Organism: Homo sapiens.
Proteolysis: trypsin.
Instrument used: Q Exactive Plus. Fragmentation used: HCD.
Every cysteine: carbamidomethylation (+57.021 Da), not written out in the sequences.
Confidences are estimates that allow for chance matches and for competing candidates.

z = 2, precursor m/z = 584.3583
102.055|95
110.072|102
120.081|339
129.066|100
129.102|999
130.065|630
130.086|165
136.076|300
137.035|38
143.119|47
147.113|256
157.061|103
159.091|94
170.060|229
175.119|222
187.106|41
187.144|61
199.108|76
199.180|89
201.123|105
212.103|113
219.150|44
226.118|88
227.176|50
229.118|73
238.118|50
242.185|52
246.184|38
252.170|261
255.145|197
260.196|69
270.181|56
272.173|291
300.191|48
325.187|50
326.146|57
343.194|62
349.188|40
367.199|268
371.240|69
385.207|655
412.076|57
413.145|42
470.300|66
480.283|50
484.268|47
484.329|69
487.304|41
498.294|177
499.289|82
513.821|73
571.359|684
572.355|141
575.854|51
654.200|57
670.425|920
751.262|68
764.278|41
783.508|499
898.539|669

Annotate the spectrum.
175.119  y1
187.106  int(VS)
201.123  int(SL)
229.118  int(DI)
242.185  a2
252.170  b2-H2O
255.145  y2-NH3
270.181  b2
272.173  y2
300.191  int(IVS)
367.199  b3-H2O
371.240  y3
385.207  b3
470.300  a4
480.283  b4-H2O
484.329  y4
498.294  b4
513.821  y9++
571.359  y5
575.854  p-NH3++
670.425  y6
783.508  y7
898.539  y8

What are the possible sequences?
[Formyl]-LKDIVSLVPR [90%]